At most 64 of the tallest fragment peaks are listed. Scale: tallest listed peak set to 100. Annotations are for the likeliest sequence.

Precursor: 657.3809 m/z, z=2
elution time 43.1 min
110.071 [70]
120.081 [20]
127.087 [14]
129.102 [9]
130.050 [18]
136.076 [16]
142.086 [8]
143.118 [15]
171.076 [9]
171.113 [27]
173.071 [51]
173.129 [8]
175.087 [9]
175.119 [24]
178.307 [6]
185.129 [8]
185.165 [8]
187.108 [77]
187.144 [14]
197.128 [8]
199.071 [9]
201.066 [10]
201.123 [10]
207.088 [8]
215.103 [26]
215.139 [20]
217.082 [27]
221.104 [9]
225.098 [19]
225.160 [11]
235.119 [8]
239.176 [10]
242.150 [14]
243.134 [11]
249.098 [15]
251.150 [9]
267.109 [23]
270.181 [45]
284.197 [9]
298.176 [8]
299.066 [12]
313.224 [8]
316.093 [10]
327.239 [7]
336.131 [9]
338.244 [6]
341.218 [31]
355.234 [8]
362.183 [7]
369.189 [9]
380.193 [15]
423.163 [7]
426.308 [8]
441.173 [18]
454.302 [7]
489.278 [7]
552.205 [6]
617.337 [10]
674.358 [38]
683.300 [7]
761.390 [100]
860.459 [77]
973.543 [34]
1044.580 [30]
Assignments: 175.119 y1; 489.278 y5; 617.337 y7; 674.358 y8; 761.390 y9; 860.459 y10; 973.543 y11; 1044.580 y12; 171.113 b2; 270.181 b3; 341.218 b4; 454.302 b5; 143.118 a2; 313.224 a4; 426.308 a5; 284.197 LVA internal
Top candidate: GLVALVSGGASGLGR - near certain
Modified residues: none
Mass error: +0.7 ppm
Matched intensity: 40%
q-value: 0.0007
Source protein: Uncharacterized protein (O3P69_019369, A0AAW0SWF3)
Protein positions: 4-18
Species: Scylla paramamosain
Order not shown by the fragments: G1-L2, G9-A10, S11-G14

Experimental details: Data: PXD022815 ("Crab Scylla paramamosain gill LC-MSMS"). Species of origin: Scylla paramamosain. The peptides result from digestion with trypsin. Precursors were fragmented using HCD; instrument: Orbitrap Fusion Lumos.